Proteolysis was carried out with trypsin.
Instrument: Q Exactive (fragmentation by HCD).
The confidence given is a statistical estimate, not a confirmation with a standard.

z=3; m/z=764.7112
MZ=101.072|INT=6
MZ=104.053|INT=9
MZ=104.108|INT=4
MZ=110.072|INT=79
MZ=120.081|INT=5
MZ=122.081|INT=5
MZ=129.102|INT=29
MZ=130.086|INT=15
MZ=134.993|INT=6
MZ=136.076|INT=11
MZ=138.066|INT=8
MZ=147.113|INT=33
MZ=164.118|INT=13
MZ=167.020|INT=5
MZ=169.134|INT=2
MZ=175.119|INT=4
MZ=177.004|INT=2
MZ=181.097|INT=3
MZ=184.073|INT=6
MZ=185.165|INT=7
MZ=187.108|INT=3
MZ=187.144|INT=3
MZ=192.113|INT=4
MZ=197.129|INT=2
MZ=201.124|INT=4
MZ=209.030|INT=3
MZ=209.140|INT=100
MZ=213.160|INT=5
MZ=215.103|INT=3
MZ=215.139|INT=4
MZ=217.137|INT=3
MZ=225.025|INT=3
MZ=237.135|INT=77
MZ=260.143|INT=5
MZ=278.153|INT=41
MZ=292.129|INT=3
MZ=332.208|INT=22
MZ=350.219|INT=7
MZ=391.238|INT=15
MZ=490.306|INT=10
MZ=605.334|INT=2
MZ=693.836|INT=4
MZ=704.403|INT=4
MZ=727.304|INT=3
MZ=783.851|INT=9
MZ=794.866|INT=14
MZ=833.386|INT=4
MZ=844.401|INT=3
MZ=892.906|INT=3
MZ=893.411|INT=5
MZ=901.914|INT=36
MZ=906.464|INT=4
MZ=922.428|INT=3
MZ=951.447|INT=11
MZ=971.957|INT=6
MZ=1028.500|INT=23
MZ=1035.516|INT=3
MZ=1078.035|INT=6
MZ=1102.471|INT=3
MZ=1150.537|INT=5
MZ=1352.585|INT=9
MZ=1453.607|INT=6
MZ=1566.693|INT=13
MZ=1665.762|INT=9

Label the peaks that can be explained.
147.113  y1 +K
278.153  y2 +M
391.238  y3 +I
490.306  y4 +V
605.334  y5 +D
704.403  y6 +V
906.464  y8 +SD
971.957  y17²⁺
1028.500  y18²⁺ +L
1078.035  y19²⁺ +V
237.135  b2 +HV
350.219  b3 +L
693.836  b12²⁺
794.866  b14²⁺ +SD
844.401  b15²⁺ +V
901.914  b16²⁺ +D
951.447  b17²⁺ +V
129.102  y1-H2O
130.086  y1-NH3
260.143  y2-H2O
332.208  b3-H2O
892.906  b16-H2O²⁺
209.140  a2
185.165  int. VL-CO
187.108  int. DV-CO
187.144  int. LT-CO
197.129  int. LT-H2O
213.160  int. VL
215.103  int. DV
215.139  int. LT
104.053  immonium M
110.072  immonium H
136.076  immonium Y
893.411  b16-H2O²⁺ isotope

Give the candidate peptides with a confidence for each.
1. HVLTSYGERLDDSDVDVIMK: 0.99

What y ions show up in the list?
y1, y2, y3, y4, y5, y6, y8, y17, y18 and y19.